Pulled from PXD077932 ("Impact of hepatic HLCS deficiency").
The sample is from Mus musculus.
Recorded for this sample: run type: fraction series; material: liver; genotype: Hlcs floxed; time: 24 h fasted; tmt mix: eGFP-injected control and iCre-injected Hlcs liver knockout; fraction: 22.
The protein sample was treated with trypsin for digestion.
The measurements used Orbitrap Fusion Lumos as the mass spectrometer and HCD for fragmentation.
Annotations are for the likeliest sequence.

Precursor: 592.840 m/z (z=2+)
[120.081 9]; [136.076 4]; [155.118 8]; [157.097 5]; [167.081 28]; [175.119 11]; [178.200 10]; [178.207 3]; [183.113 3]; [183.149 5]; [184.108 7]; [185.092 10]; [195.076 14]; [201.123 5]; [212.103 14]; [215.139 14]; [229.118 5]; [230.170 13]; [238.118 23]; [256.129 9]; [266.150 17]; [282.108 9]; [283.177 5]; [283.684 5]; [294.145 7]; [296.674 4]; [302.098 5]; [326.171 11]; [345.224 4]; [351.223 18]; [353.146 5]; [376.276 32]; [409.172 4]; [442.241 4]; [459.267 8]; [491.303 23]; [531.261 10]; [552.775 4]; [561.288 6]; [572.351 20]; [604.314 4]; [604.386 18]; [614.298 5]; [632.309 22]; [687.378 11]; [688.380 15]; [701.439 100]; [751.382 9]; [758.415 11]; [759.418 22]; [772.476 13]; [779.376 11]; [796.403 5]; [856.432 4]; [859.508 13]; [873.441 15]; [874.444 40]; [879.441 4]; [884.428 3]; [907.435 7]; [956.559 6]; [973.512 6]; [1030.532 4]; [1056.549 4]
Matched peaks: y1+ +K(tmt) (376.276) | y2+ +D (491.303) | y3+ +L (604.386) | y4+ +P (701.439) | y4++ (351.223) | y5+ +A (772.476) | y6+ +S (859.508) | y7+ +P (956.559) | b2+ +ID (229.118) | b3+ +P (326.171) | a2+ (201.123) | int. PSA-H2O (238.118) | int. PSA (256.129) | tag ion (230.170)
Assignment: IDPSAPLDK(tmt) [secure, 99%]
Formula: C50[13C]4H90N11[15N]O17
Intensity explained: 38%
Cleavages seen: 7 of 8
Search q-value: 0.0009
Protein: Alcohol dehydrogenase class-3 (Adh5, P28474)
Neutral mass: 1183.665 Da
Residues whose order the peaks leave open: I1-D2